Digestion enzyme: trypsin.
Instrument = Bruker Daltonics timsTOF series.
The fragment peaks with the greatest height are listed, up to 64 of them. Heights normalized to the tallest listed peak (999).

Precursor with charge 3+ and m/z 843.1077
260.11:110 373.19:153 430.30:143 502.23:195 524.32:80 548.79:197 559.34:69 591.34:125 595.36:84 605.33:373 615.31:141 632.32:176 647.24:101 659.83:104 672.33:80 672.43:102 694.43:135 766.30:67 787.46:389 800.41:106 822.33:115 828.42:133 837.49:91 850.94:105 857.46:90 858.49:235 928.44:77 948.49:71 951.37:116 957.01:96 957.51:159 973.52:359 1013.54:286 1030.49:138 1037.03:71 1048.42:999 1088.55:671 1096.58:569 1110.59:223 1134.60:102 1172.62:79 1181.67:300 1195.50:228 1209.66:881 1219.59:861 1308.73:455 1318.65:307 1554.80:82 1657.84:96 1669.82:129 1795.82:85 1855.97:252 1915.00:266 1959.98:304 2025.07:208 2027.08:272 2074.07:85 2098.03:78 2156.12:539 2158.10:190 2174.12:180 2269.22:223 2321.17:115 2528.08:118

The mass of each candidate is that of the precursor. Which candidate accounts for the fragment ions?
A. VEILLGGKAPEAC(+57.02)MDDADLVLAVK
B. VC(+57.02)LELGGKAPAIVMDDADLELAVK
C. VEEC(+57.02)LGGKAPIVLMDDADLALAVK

B (VC(+57.02)LELGGKAPAIVMDDADLELAVK). Matched b and y fragment ions: 4 for A, 30 for B and 2 for C.

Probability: 99%
Ion assignments: 1209.66 (b12) | 1219.59 (y11) | 1088.55 (y10) | 1096.58 (b11) | 1308.73 (b13) | 787.46 (y7) | 605.33 (b12(2+)) | 973.52 (y9) | 1318.65 (y12) | 1181.67 (a12) | 1013.54 (y20(2+)) | 1855.97 (y18) | 858.49 (y8) | 548.79 (b11(2+)) | 502.23 (b4) | 957.51 (y19(2+) 13C) | 373.19 (b3) | 430.30 (y4) | 615.31 (b5) | 1669.82 (b16) | 260.11 (b2) | 800.41 (y15(2+)) | 659.83 (y12(2+)) | 672.43 (y6) | 1134.60 (y22(2+)) | 957.01 (y19(2+)) | 857.46 (b8) | 1554.80 (b15) | 672.33 (b6) | 2098.03 (b20) | 928.44 (b18(2+)) | 948.49 (y19-17(2+)) | 559.34 (y5)